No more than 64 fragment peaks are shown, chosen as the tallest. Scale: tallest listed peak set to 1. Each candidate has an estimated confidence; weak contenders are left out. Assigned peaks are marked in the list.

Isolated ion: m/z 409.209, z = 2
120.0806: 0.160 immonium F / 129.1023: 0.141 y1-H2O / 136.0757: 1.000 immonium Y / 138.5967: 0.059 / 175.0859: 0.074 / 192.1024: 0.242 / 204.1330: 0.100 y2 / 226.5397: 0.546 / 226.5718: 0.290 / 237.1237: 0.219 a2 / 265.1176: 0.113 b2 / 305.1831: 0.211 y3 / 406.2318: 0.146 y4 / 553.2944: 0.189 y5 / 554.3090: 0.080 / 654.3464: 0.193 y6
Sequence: YTFTTGK 0.99
Mods: none
Molecular formula: C38H56N8O12
Calculated mass: 816.4018 Da
Cleavages seen: 5 of 6
Protein: Ig-like domain (Group 3) (CBS1_04245, A0ABX5QRR5)
Species: Fervidobacterium changbaicum
Precursor neutral mass: 816.403 Da
Cleavage: one end was not made by the enzyme
Residues the ladder does not order: G6-K7

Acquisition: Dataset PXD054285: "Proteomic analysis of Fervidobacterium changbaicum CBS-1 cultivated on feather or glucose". The sample was prepared from Fervidobacterium changbaicum. Conditions of this sample: strain: CBS-1; genome: CP026721. Protease used: trypsin. MS instrument: Orbitrap Exploris 480.